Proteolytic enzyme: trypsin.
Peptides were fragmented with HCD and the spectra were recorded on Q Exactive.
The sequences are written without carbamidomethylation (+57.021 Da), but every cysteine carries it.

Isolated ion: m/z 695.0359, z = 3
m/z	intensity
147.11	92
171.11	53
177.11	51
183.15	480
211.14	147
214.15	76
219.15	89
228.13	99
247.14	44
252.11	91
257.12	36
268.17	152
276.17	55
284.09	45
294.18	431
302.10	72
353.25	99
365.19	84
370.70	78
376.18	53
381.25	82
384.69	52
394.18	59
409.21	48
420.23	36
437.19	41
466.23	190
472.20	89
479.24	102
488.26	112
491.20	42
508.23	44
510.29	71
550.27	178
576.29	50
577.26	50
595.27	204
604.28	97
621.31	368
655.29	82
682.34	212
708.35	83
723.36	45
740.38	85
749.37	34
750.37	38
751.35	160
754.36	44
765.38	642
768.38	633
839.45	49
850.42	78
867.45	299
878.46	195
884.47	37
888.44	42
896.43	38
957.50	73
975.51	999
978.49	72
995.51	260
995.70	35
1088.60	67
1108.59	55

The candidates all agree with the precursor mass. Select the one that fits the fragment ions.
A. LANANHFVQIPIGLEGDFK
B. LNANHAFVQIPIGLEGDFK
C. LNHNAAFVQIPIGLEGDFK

C (LNHNAAFVQIPIGLEGDFK). b and y ions with a match: 17 for A, 19 for B and 21 for C.

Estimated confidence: 0.99
Ions assigned:
y1: 147.11
internal IG: 171.11
internal IP-CO: 183.15
internal IP: 211.14
internal FV-CO: 219.15
b2: 228.13
internal FV: 247.14
internal NH: 252.11
internal NAA: 257.12
internal PIG: 268.17
y2-H2O: 276.17
internal EGD-H2O: 284.09
y2: 294.18
internal EGD: 302.10
b3: 365.19
b7-NH3^2: 376.18
internal IPIG: 381.25
b7^2: 384.69
internal HNAA: 394.18
y3: 409.21
internal NHNA: 437.19
y4: 466.23
b4: 479.24
y9^2: 488.26
internal PIGLE: 510.29
b5: 550.27
y5-H2O: 577.26
y5: 595.27
b6-NH3: 604.28
b6: 621.31
y6: 708.35
a7: 740.38
b7-H2O: 750.37
b7-NH3: 751.35
y7: 765.38
b7: 768.38
a8: 839.45
b8-NH3: 850.42
b8: 867.45
y8: 878.46
y9-H2O: 957.50
y9: 975.51
b9-NH3: 978.49
b9: 995.51
y10: 1088.60
b10: 1108.59